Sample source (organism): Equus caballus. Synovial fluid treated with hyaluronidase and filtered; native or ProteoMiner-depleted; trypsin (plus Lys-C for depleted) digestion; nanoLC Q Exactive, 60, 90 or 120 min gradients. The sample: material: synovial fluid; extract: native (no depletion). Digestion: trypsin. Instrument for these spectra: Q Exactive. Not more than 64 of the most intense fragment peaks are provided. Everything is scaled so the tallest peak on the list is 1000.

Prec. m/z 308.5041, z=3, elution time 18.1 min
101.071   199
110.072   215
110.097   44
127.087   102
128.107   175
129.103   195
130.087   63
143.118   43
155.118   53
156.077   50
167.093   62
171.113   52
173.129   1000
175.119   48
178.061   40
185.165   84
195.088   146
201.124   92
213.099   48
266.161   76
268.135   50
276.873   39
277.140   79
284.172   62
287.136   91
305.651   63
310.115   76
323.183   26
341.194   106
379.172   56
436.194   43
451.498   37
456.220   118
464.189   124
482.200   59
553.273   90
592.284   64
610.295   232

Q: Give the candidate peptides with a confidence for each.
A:
1. TVIGPDGHK (99%)

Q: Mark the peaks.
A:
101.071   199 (unassigned)
110.072   215 (immonium H)
110.097   44 (unassigned)
127.087   102 (unassigned)
128.107   175 (unassigned)
129.103   195 (y1-H2O)
130.087   63 (y1-NH3)
143.118   43 (internal-IG-CO)
155.118   53 (unassigned)
156.077   50 (unassigned)
167.093   62 (internal-GH-CO)
171.113   52 (internal-IG)
173.129   1000 (a2)
175.119   48 (unassigned)
178.061   40 (unassigned)
185.165   84 (unassigned)
195.088   146 (internal-GH)
201.124   92 (b2)
213.099   48 (unassigned)
266.161   76 (y2-H2O)
268.135   50 (y5-H2O^2)
276.873   39 (unassigned)
277.140   79 (y5^2)
284.172   62 (y2)
287.136   91 (unassigned)
305.651   63 (y6^2)
310.115   76 (internal-DGH)
323.183   26 (y3-H2O)
341.194   106 (y3)
379.172   56 (unassigned)
436.194   43 (unassigned)
451.498   37 (unassigned)
456.220   118 (y4)
464.189   124 (unassigned)
482.200   59 (unassigned)
553.273   90 (y5)
592.284   64 (y6-H2O)
610.295   232 (y6)

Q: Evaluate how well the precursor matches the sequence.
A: Theory gives m/z 308.5030; the error is then +3.5 ppm.